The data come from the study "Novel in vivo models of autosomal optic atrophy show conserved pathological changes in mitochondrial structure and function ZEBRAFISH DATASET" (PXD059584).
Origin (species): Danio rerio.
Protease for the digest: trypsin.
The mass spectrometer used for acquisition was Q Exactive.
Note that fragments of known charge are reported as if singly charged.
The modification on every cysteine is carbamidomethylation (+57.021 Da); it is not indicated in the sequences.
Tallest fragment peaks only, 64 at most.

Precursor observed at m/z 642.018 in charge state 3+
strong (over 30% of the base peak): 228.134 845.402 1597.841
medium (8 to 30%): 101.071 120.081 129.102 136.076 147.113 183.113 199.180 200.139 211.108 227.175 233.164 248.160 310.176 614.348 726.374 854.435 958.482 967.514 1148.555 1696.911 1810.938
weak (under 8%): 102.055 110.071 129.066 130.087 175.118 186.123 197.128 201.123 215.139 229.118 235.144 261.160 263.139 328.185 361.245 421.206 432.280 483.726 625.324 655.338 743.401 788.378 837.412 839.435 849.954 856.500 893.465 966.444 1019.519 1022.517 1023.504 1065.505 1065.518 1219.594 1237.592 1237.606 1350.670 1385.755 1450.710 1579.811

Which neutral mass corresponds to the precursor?
Taking the proton mass 1.00728 off the m/z and then multiplying by 3 gives 1923.032 Da.

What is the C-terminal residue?
Residue: lysine (K).

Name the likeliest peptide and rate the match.
  INVPDRPEELEVTAITK, probability 99%

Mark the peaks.
  102.055 imm(E)
  129.102 y1-H2O
  130.087 y1-NH3
  147.113 y1
  183.113 internal VT-H2O
  197.128 internal VP
  200.139 a2
  201.123 internal VT
  211.108 b2-NH3
  215.139 internal IT
  228.134 b2
  229.118 internal EV
  248.160 y2
  310.176 b3-NH3
  361.245 y3
  432.280 y4
  1385.755 y12
  1597.841 y14
  1696.911 y15
  1810.938 y16

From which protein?
Titin isoform X1 (ttn.1, A0AC58GHJ4), residues 10993 to 11009.

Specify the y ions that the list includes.
y1, y2, y3, y4, y12, y14, y15 and y16.

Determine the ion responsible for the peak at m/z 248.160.
m/z 248.160 corresponds to y2, i.e. the last 2 residues (TK), charge 1+.

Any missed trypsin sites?
None present.